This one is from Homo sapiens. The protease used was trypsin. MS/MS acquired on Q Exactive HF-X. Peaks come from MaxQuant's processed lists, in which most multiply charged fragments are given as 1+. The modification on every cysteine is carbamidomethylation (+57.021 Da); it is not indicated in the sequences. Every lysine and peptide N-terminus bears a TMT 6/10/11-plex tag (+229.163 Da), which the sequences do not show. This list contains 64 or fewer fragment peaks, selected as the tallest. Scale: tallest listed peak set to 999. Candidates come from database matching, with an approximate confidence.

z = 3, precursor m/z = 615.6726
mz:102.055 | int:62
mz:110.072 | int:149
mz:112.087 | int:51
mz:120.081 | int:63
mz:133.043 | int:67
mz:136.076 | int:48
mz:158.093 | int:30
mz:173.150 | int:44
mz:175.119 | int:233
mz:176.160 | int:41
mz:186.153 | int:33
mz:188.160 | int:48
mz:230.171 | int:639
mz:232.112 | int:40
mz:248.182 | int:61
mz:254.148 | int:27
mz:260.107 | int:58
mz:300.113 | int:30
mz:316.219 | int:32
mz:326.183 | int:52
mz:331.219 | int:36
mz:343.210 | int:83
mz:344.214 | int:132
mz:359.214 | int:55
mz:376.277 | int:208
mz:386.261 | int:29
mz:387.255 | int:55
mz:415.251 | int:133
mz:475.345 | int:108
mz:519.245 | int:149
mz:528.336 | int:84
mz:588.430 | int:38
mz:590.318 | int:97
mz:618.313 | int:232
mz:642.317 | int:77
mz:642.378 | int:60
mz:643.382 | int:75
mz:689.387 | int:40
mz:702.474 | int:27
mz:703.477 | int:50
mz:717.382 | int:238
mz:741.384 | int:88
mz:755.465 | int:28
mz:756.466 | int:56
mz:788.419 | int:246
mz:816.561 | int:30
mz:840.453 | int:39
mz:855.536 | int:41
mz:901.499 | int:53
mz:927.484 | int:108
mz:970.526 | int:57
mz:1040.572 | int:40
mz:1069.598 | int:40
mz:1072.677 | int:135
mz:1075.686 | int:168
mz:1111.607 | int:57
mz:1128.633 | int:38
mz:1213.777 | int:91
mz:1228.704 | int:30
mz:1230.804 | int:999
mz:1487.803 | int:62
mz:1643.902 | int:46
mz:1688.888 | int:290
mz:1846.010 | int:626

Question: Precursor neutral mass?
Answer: 1843.996 Da, the result of (m/z minus 1.00728) times 3.

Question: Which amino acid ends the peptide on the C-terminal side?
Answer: Residue: arginine (R).

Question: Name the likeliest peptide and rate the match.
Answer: ECVVALSVVCRPAR (high)

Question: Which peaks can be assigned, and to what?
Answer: 175.119 y1, 343.210 y3, 1128.633 y10, 359.214 b1, 519.245 b2, 618.313 b3, 717.382 b4, 788.419 b5, 901.499 b6, 158.093 y1-NH3, 326.183 y3-NH3, 642.317 y5-NH3, 741.384 y6-NH3, 840.453 y7-NH3, 927.484 y8-NH3, 1040.572 y9-NH3, 1111.607 y10-NH3, 970.526 b7-H2O, 1069.598 b8-H2O, 331.219 a1, 590.318 a3, 689.387 a4, 102.055 immonium E, 112.087 immonium R-NH3, 133.043 immonium C(cam), 230.171 cleaved tag

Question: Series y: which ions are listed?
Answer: y1, y3 and y10.

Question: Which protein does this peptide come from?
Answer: Lysophosphatidylcholine acyltransferase 1 (LPCAT1, Q8NF37), residues 403 to 416.

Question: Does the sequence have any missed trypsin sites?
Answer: None were missed.